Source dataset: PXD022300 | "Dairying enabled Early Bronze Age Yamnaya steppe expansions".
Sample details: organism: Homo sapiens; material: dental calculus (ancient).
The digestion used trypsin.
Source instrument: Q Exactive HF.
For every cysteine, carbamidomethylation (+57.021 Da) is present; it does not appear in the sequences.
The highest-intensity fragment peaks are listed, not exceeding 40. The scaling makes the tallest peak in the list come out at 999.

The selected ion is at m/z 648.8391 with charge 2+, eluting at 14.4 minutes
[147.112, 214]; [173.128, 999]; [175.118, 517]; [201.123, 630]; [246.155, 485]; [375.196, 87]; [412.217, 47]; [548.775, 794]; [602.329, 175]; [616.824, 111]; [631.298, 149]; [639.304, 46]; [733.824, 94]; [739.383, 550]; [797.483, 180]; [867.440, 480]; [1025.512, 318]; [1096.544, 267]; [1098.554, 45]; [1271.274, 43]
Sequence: SIASAQHQVEAR
Conf.: near certain
Chemical formula: C53H89N19O19; Calculated monoisotopic mass: 1295.6582 Da; Bond coverage: 8 of 11; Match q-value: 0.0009; Neutral mass: 1295.664 Da; Residues whose order the peaks leave open: S1-I2, S4-A5, Q8-V9
Fragment annotation: a2+ = 173.13, y1+ = 175.12, b2+ = 201.12, y2+ = 246.16, y3+ = 375.20, b5-H2O+ = 412.22, y10++ = 548.78, y5+ = 602.33, y6+ = 739.38, y7+ = 867.44, y9+ = 1025.51, y10+ = 1096.54